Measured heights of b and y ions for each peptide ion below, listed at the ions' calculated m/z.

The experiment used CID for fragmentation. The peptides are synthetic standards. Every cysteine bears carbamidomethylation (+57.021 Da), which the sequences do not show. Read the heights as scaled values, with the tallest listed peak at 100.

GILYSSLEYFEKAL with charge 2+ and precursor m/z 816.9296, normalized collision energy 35
- 1501.76: 3 (b13)
- 1462.75: 2 (y12)
- 1430.72: 22 (b12)
- 1349.66: 8 (y11)
- 1302.63: 46 (b11)
- 1186.60: 18 (y10)
- 1173.58: 19 (b10)
- 1099.57: 14 (y9)
- 1026.51: 25 (b9)
- 1012.53: 10 (y8)
- 899.45: 17 (y7)
- 863.45: 17 (b8)
- 788.42: 56 (y13++)
- 770.41: 35 (y6)
- 751.38: 100 (b13++)
- 734.41: 15 (b7)
- 731.88: 23 (y12++)
- 715.86: 24 (b12++)
- 675.33: 13 (y11++)
- 621.32: 6 (b6)
- 607.34: 26 (y5)
- 550.29: 9 (y9++)
- 534.29: 5 (b5)
- 460.28: 12 (y4)
- 450.23: 4 (y7++)
- 447.26: 6 (b4)
- 331.23: 12 (y3)
- 284.20: 9 (b3)

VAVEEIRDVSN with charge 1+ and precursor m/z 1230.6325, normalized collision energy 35
- 1131.56: 2 (y10)
- 1098.58: 41 (b10)
- 1060.53: 7 (y9)
- 1011.55: 21 (b9)
- 961.46: 3 (y8)
- 912.48: 100 (b8)
- 832.42: 39 (y7)
- 797.45: 50 (b7)
- 703.37: 80 (y6)
- 641.35: 9 (b6)
- 590.29: 6 (y5)
- 528.27: 6 (b5)

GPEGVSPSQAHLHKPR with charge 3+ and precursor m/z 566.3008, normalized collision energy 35
- 1160.57: 1 (b12)
- 1073.60: 1 (y9)
- 986.56: 1 (y8)
- 910.43: 1 (b10)
- 858.51: 1 (y7)
- 839.39: 1 (b9)
- 820.44: 1 (y15++)
- 787.47: 1 (y6)
- 771.91: 27 (y14++)
- 761.89: 1 (b15++)
- 713.37: 1 (b14++)
- 711.33: 2 (b8)
- 707.39: 39 (y13++)
- 678.88: 11 (y12++)
- 650.41: 1 (y5)
- 649.32: 1 (b13++)
- 629.34: 100 (y11++)
- 624.30: 1 (b7)
- 585.83: 30 (y10++)
- 527.25: 4 (b6)
- 524.25: 2 (b11++)
- 493.79: 2 (y8++)
- 440.21: 10 (b5)
- 429.76: 1 (y7++)
- 400.27: 1 (y3)
- 394.24: 2 (y6++)
- 341.15: 2 (b4)
- 284.12: 6 (b3)
- 272.17: 1 (y2)
- 269.17: 1 (y4++)
- 175.12: 1 (y1)

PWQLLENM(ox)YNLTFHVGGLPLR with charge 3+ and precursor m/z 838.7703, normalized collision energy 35
- 1747.89: 1 (y15)
- 1666.79: 1 (b13)
- 1519.72: 3 (b12)
- 1486.82: 4 (y13)
- 1418.68: 5 (b11)
- 1323.75: 3 (y12)
- 1305.59: 5 (b10)
- 1209.71: 10 (y11)
- 1209.13: 9 (y20++)
- 1191.55: 4 (b9)
- 1170.60: 7 (b20++)
- 1116.09: 61 (y19++)
- 1114.05: 7 (b19++)
- 1096.63: 15 (y10)
- 1065.53: 16 (b18++)
- 1052.06: 66 (y18++)
- 1028.49: 11 (b8)
- 995.58: 100 (y9)
- 995.51: 100 (y17++)
- 980.47: 11 (b16++)
- 951.96: 20 (b15++)
- 938.97: 62 (y16++)
- 902.43: 17 (b14++)
- 881.45: 6 (b7)
- 874.45: 54 (y15++)
- 848.51: 23 (y8)
- 817.43: 95 (y14++)
- 767.41: 22 (b6)
- 711.45: 27 (y7)
- 662.38: 9 (y12++)
- 638.37: 20 (b5)
- 612.38: 44 (y6)
- 605.36: 6 (y11++)
- 555.36: 10 (y5)
- 548.82: 8 (y10++)
- 525.28: 23 (b4)
- 498.34: 9 (y4)
- 498.29: 9 (y9++)
- 424.76: 7 (y8++)
- 412.20: 31 (b3)
- 385.26: 17 (y3)
- 356.23: 2 (y7++)
- 288.20: 3 (y2)
- 284.14: 16 (b2)
- 278.18: 1 (y5++)

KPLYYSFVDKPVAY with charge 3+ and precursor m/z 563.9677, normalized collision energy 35
- 1241.66: 1 (b10)
- 1113.56: 1 (b9)
- 1025.53: 1 (y9)
- 998.53: 1 (b8)
- 938.50: 1 (y8)
- 899.47: 9 (b7)
- 791.43: 9 (y7)
- 781.40: 4 (y13++)
- 754.91: 100 (b13++)
- 752.40: 5 (b6)
- 732.87: 1 (y12++)
- 719.39: 22 (b12++)
- 692.36: 26 (y6)
- 676.33: 1 (y11++)
- 665.37: 2 (b5)
- 621.33: 3 (b10++)
- 594.80: 1 (y10++)
- 577.33: 3 (y5)
- 557.28: 1 (b9++)
- 513.27: 2 (y9++)
- 502.30: 3 (b4)
- 499.77: 19 (b8++)
- 469.75: 5 (y8++)
- 450.24: 6 (b7++)
- 449.24: 2 (y4)
- 396.22: 9 (y7++)
- 352.19: 1 (y3)
- 346.68: 1 (y6++)
- 339.24: 1 (b3)
- 333.19: 1 (b5++)
- 289.17: 1 (y5++)
- 253.12: 4 (y2)
- 226.15: 1 (b2)
- 182.08: 10 (y1)
- 170.12: 1 (b3++)

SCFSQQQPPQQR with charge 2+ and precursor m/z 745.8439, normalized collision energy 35
- 1316.57: 3 (b11)
- 1243.62: 1 (y10)
- 1188.51: 3 (b10)
- 1096.55: 3 (y9)
- 1060.45: 1 (b9)
- 1009.52: 2 (y8)
- 963.40: 2 (b8)
- 881.46: 5 (y7)
- 866.35: 47 (b7)
- 753.40: 5 (y6)
- 738.29: 3 (b6)
- 702.33: 1 (y11++)
- 625.34: 100 (y5)
- 622.31: 4 (y10++)
- 610.23: 3 (b5)
- 548.78: 1 (y9++)
- 528.29: 5 (y4)
- 505.26: 1 (y8++)
- 482.17: 1 (b4)
- 441.23: 1 (y7++)
- 431.24: 1 (y3)
- 395.14: 2 (b3)
- 377.20: 1 (y6++)
- 303.18: 2 (y2)
- 248.07: 1 (b2)

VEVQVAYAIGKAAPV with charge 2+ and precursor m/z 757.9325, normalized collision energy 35
- 1415.79: 1 (y14)
- 1300.73: 100 (b13)
- 1286.75: 1 (y13)
- 1229.69: 6 (b12)
- 1187.68: 1 (y12)
- 1158.65: 3 (b11)
- 1059.62: 1 (y11)
- 1030.56: 5 (b10)
- 973.54: 11 (b9)
- 960.55: 4 (y10)
- 889.51: 4 (y9)
- 860.45: 4 (b8)
- 789.41: 3 (b7)
- 726.45: 8 (y8)
- 708.40: 3 (y14++)
- 699.39: 10 (b14++)
- 655.41: 5 (y7)
- 650.87: 14 (b13++)
- 626.35: 3 (b6)
- 615.35: 4 (b12++)
- 594.34: 2 (y12++)
- 579.83: 1 (b11++)
- 555.31: 2 (b5)
- 542.33: 14 (y6)
- 530.31: 1 (y11++)
- 485.31: 6 (y5)
- 480.78: 1 (y10++)
- 456.25: 1 (b4)
- 445.26: 1 (y9++)
- 357.21: 1 (y4)
- 328.21: 1 (y7++)
- 328.19: 1 (b3)
- 286.18: 2 (y3)
- 229.12: 1 (b2)
- 215.14: 10 (y2)

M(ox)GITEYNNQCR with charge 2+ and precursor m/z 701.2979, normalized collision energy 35
- 1254.55: 1 (y10)
- 1227.48: 3 (b10)
- 1197.53: 3 (y9)
- 1084.45: 100 (y8)
- 1067.45: 10 (b9)
- 983.40: 28 (y7)
- 939.39: 3 (b8)
- 854.36: 58 (y6)
- 825.34: 5 (b7)
- 711.30: 3 (b6)
- 691.29: 33 (y5)
- 627.78: 1 (y10++)
- 599.27: 5 (y9++)
- 577.25: 17 (y4)
- 548.24: 9 (b5)
- 542.73: 3 (y8++)
- 492.20: 1 (y7++)
- 463.21: 10 (y3)
- 419.20: 5 (b4)
- 346.15: 1 (y5++)
- 335.15: 10 (y2)
- 318.15: 28 (b3)
- 205.06: 2 (b2)

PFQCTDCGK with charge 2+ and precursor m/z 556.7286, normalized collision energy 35
- 1015.40: 28 (y8)
- 966.34: 3 (b8)
- 909.32: 2 (b7)
- 868.33: 100 (y7)
- 749.29: 55 (b6)
- 740.27: 77 (y6)
- 634.27: 4 (b5)
- 580.24: 22 (y5)
- 533.22: 10 (b4)
- 508.20: 22 (y8++)
- 479.19: 14 (y4)
- 434.67: 6 (y7++)
- 373.19: 33 (b3)
- 370.64: 1 (y6++)
- 364.16: 63 (y3)
- 245.13: 41 (b2)
- 240.10: 1 (y4++)
- 204.13: 4 (y2)

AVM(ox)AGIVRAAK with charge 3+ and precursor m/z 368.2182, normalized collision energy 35
- 785.50: 1 (y8)
- 714.46: 1 (y7)
- 658.36: 1 (b7)
- 657.44: 1 (y6)
- 559.29: 1 (b6)
- 544.36: 1 (y5)
- 516.31: 3 (y10++)
- 478.77: 1 (b10++)
- 466.77: 100 (y9++)
- 446.21: 1 (b5)
- 445.29: 1 (y4)
- 443.25: 1 (b9++)
- 407.73: 1 (b8++)
- 393.25: 10 (y8++)
- 389.19: 1 (b4)
- 357.73: 4 (y7++)
- 329.22: 1 (y6++)
- 318.15: 2 (b3)
- 289.19: 1 (y3)
- 272.68: 1 (y5++)
- 223.15: 1 (y4++)
- 218.15: 1 (y2)
- 171.11: 8 (b2)
- 147.11: 1 (y1)